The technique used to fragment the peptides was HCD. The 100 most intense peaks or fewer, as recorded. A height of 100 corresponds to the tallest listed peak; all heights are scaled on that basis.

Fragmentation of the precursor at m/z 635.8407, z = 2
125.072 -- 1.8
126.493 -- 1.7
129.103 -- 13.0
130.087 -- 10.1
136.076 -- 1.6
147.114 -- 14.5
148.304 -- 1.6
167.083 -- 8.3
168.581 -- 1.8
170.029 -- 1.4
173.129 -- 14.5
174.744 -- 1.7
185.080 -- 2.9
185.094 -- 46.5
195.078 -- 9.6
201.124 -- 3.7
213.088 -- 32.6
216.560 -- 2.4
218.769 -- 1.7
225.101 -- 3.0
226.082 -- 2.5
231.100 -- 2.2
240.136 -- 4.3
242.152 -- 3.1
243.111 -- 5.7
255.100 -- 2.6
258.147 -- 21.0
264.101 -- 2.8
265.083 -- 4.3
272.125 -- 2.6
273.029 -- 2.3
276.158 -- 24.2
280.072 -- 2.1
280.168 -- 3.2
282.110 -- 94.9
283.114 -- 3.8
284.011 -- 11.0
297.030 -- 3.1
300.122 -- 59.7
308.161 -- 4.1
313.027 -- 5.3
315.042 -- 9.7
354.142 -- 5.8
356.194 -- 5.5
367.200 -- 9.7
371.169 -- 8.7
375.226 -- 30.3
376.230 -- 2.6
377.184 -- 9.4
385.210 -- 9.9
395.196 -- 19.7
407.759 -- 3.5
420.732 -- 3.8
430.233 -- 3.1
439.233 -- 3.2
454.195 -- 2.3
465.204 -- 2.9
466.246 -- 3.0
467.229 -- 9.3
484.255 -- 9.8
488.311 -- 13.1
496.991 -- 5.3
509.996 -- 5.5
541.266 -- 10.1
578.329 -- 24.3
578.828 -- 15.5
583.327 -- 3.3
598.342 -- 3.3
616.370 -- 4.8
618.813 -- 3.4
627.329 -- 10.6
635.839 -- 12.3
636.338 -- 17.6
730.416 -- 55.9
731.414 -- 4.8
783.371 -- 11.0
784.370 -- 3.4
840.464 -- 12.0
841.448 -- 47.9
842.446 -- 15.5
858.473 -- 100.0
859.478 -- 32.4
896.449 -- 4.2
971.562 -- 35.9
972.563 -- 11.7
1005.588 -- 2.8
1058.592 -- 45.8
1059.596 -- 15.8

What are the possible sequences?
DPSIQNQIVEK
Confidence in the match: 99%

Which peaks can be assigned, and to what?
129.103 [y1-H2O+], 130.087 [y1-NH3+], 147.114 [y1+], 173.129 [SI-CO internal], 185.094 [a2+], 195.078 [b2-H2O+], 201.124 [SI internal], 213.088 [b2+], 242.152 [IQ internal], 243.111 [QN internal], 258.147 [y2-H2O+], 272.125 [a3+], 276.158 [y2+], 282.110 [b3-H2O+], 283.114 [b3-H2O+ iso1], 300.122 [b3+], 356.194 [IQN internal], 371.169 [QNQ internal], 375.226 [y3+], 376.230 [y3+ iso1], 395.196 [b4-H2O+], 420.732 [y7-H2O++], 484.255 [IQNQ internal], 488.311 [y4+], 541.266 [b5+], 578.329 [y10++], 578.828 [y10++ iso1], 616.370 [y5+], 627.329 [prec-NH3++], 635.839 [prec++], 636.338 [prec++ iso1], 730.416 [y6+], 731.414 [y6+ iso1], 783.371 [b7+], 784.370 [b7+ iso1], 840.464 [y7-H2O+], 841.448 [y7-NH3+], 842.446 [y7-NH3+ iso1], 858.473 [y7+], 859.478 [y7+ iso1], 896.449 [b8+], 971.562 [y8+], 972.563 [y8+ iso1], 1058.592 [y9+], 1059.596 [y9+ iso1]

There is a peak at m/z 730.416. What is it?
m/z 730.416 is identified as y6+, representing the last 6 residues (NQIVEK), charge 1+.

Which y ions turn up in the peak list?
y1, y2, y3, y4, y5, y6, y7, y8, y9 and y10.

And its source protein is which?
Aldehyde dehydrogenase, dimeric NADP-preferring (ALDH3A1, P30838), residues 253 to 263.